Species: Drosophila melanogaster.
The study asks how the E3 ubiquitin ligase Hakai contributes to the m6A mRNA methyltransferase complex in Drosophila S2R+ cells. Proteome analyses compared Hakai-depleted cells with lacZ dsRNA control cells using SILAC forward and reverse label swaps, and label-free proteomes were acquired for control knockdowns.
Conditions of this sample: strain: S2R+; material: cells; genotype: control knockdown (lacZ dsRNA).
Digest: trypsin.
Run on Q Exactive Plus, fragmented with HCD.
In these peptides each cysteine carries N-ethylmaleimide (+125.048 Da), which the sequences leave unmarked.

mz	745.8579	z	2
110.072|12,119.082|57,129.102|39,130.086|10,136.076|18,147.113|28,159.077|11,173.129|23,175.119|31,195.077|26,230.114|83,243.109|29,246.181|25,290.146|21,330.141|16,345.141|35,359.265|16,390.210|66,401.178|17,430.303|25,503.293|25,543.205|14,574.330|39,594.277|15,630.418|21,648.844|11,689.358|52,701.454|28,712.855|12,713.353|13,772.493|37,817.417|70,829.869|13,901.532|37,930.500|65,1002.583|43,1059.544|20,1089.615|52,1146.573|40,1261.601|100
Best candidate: TQDSELQDAISQR [almost certain]
Modifications: none
Formula: C59H99N19O26
Calculated mass: 1489.7009 Da
Bond coverage: 10 of 12
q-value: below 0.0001
Organism: Drosophila melanogaster
Observed mass: 1489.701 Da
Order not shown by the fragments: T1-Q2, S11-Q12
Assigned peaks:
175.12  y1+
230.11  b2+
345.14  b3+
390.21  y3+
503.29  y4+
543.21  b5-H2O+
574.33  y5+
689.36  y6+
817.42  y7+
930.50  y8+
1059.54  y9+
1146.57  y10+
1261.60  y11+